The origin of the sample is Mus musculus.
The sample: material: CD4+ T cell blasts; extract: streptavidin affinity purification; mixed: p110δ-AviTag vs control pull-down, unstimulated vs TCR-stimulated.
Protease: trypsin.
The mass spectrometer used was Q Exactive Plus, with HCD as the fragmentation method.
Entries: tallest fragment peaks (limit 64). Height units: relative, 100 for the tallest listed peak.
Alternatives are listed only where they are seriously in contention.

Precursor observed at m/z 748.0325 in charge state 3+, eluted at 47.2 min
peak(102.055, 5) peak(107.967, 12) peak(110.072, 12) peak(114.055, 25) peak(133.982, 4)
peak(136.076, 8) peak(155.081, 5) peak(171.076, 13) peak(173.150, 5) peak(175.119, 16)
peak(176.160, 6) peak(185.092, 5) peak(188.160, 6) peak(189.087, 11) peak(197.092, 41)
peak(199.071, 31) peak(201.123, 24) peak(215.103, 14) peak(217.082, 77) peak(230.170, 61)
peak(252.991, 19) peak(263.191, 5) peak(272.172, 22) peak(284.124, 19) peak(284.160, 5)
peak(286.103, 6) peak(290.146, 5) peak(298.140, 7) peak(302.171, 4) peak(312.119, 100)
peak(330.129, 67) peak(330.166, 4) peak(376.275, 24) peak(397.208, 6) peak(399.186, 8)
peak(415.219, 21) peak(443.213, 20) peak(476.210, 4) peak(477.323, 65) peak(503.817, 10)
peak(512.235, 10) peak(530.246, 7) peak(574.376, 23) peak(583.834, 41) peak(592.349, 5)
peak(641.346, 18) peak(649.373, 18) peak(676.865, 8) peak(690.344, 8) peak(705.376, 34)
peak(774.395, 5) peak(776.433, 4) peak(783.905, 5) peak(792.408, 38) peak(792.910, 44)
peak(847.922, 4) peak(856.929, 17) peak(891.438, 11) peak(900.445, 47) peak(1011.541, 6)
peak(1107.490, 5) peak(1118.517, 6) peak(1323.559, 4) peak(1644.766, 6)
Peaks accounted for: 102.055 imm(E), 114.055 b_1, 189.087 internal-TD-CO, 197.092 b_2-H2O, 199.071 internal-TD-H2O, 201.123 internal-IS, 215.103 b_2, 217.082 internal-TD, 230.170 intact tag, 312.119 b_3-H2O, 330.129 b_3, 330.166 internal-TDI, 376.275 y_1, 415.219 a_4, 443.213 b_4, 477.323 y_2, 503.817 y_5²⁺, 512.235 b_5-H2O, 530.246 b_5, 583.834 y_6²⁺, 592.349 y_3, 641.346 y_7²⁺, 649.373 y_4, 676.865 y_8²⁺, 690.344 internal-DC[+57.0215]K[+229.1629]G, 705.376 y_9²⁺, 792.408 y_11²⁺, 792.910 y_11²⁺+i, 847.922 y_12-H2O²⁺, 856.929 y_12²⁺, 891.438 y_13-H2O²⁺, 900.445 y_13²⁺
Call: [+42.0106]-ATDISESSGADC[+57.0215]K[+229.1629]GDTK[+229.1629] [0.99]
Theoretical neutral mass: 2241.0837 Da | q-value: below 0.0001 | Protein's organism: Mus musculus | Precursor neutral mass: 2241.076 Da | Order not shown by the fragments: none